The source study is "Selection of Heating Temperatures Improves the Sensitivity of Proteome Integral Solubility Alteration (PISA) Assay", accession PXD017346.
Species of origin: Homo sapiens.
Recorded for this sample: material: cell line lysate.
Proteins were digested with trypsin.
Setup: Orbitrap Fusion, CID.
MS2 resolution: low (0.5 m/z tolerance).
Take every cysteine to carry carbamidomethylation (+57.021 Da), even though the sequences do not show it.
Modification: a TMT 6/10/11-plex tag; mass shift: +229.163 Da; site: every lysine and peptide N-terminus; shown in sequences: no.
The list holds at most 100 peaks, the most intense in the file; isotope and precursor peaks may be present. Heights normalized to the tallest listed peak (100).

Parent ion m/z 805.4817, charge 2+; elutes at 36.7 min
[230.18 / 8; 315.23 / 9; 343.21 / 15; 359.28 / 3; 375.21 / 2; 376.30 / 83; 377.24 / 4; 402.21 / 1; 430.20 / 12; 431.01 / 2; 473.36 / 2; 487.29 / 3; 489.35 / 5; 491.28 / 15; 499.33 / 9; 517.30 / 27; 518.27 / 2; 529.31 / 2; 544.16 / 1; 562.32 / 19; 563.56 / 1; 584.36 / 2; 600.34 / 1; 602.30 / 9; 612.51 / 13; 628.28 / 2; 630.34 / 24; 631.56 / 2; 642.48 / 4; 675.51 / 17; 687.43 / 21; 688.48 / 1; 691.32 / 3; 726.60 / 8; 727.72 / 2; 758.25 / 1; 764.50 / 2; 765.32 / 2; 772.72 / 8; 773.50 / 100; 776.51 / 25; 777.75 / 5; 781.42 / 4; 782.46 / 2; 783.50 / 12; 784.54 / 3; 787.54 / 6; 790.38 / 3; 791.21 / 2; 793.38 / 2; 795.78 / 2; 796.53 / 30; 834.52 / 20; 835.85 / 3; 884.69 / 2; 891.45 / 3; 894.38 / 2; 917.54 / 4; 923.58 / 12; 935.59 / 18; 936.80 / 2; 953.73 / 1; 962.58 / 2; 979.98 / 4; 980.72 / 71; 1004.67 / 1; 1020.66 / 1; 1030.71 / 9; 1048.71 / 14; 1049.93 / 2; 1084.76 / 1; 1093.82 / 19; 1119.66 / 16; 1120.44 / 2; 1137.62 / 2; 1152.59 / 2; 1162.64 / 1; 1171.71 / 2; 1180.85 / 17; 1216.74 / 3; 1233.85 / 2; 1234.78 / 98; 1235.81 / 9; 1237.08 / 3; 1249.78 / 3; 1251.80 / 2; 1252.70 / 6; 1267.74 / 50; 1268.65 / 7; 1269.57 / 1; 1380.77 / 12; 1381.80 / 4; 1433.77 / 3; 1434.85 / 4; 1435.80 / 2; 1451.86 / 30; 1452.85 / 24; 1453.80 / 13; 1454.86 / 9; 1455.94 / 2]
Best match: ISSIGFTLADK 99%
Chemical formula: C68[13C]8H126N14[15N]2O21 | Monoisotopic mass: 1608.9493 Da | Precursor mass error: -0.3 ppm | Intensity explained: 68% | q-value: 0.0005 | Protein's organism: Homo sapiens | Measured neutral mass: 1608.949 Da
What each peak is:
376.30  y1 +K
491.28  y2 +D
562.32  y3 +A
675.51  y4 +L
776.51  y5 +T
923.58  y6 +F
980.72  y7 +G
1093.82  y8 +I
1180.85  y9 +S
1267.74  y10 +S
343.21  b1 +I
430.20  b2 +S
517.30  b3 +S
630.34  b4 +I
687.43  b5 +G
834.52  b6 +F
935.59  b7 +T
1048.71  b8 +L
1119.66  b9 +A
1234.78  b10 +D
359.28  y1-NH3
473.36  y2-H2O
962.58  y7-H2O
1249.78  y10-H2O
499.33  b3-H2O
612.51  b4-H2O
917.54  b7-H2O
1030.71  b8-H2O
1216.74  b10-H2O
315.23  a1
489.35  a3
602.30  a4
796.53  parent-H2O^2+
377.24  y1 isotope
431.01  b2 isotope
518.27  b3 isotope
688.48  b5 isotope
1235.81  b10 isotope
1268.65  y10 isotope